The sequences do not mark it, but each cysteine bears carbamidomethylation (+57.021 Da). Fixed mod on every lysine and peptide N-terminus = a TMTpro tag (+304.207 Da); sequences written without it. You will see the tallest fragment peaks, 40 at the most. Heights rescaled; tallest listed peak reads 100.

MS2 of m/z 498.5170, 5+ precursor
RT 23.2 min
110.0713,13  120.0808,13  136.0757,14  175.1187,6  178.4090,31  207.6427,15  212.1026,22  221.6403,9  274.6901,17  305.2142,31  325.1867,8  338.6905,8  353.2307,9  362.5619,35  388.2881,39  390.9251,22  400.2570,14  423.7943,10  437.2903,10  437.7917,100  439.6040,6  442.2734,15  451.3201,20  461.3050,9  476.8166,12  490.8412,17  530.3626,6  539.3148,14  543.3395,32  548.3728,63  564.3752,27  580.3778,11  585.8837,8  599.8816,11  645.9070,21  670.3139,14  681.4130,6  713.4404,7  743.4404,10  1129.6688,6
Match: HKPNIYFKPK (99%)
Modified residues: only the fixed ones
Chemical formula: C94[13C]28H194N20[15N]8O25
Monoisotopic mass: 2487.5472 Da
Precursor error: +0.6 ppm
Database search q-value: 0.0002
Source protein: Developmentally-regulated GTP-binding protein 2 (DRG2, P55039)
Protein positions: 173-182
Order taken from the database: P3-N4
Ions assigned:
ion	m/z
b2++	437.7917
y2	548.3728
b4+++	362.5619
b4++	543.3395
intact tag	305.2142
y4++	564.3752
int(PN)	212.1026
y5++	645.9070
y1	451.3201
y2++	274.6901
y3++	490.8412
b1	442.2734
b5+++	400.2570
imm Y	136.0757
imm H	110.0713
imm F	120.0808
b5++	599.8816
int(FK)	580.3778
int(YFK)	743.4404
b1++	221.6403
int(PNI)	325.1867
b6++	681.4130
y2-H2O	530.3626

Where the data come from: Sample organism: Homo sapiens. Enzyme used for proteolysis: trypsin. The mass spectrometer used was Orbitrap Fusion Lumos, with HCD as the fragmentation method.